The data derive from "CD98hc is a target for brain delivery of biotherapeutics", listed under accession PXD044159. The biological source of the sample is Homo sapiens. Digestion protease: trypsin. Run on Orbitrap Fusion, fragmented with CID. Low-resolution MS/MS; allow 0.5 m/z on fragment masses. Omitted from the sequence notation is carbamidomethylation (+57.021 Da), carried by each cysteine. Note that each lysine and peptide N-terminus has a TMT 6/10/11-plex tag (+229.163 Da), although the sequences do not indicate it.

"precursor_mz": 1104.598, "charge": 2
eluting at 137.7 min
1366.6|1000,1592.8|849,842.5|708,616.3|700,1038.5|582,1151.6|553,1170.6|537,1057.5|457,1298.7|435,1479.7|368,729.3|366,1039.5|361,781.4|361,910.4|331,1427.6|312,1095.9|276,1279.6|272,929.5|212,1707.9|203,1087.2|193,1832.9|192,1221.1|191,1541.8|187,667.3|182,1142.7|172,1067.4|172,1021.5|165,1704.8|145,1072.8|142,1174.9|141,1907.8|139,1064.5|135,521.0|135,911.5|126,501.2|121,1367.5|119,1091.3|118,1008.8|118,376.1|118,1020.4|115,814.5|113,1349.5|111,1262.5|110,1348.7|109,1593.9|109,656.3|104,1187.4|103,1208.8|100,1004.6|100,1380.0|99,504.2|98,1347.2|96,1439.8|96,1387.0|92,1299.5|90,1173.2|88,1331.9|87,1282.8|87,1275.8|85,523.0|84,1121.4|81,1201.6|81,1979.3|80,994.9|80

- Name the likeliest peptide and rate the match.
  {"AAEDLLSQIQENYQK": "99%"}

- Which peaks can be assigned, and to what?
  [(376.1, "y1"), (501.2, "b3"), (504.2, "y2"), (616.3, "b4"), (667.3, "y3"), (729.3, "b5"), (781.4, "y4"), (814.5, "a6"), (842.5, "b6"), (910.4, "y5"), (911.5, "y5 13C"), (929.5, "b7"), (1020.4, "y6-H2O"), (1021.5, "y6-NH3"), (1038.5, "y6"), (1039.5, "y6 13C"), (1057.5, "b8"), (1151.6, "y7"), (1170.6, "b9"), (1279.6, "y8"), (1298.7, "b10"), (1299.5, "b10 13C"), (1348.7, "y9-H2O"), (1366.6, "y9"), (1367.5, "y9 13C"), (1427.6, "b11"), (1479.7, "y10"), (1541.8, "b12"), (1592.8, "y11"), (1593.9, "y11 13C"), (1704.8, "b13"), (1707.9, "y12"), (1832.9, "b14"), (1907.8, "y14")]

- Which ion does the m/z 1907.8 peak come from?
  The ion y14 gives the peak at m/z 1907.8; it corresponds to the last 14 residues (AEDLLSQIQENYQK), charge 1+.

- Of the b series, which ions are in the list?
  b3, b4, b5, b6, b7, b8, b9, b10, b11, b12, b13 and b14.

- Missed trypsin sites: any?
  No missed cleavages.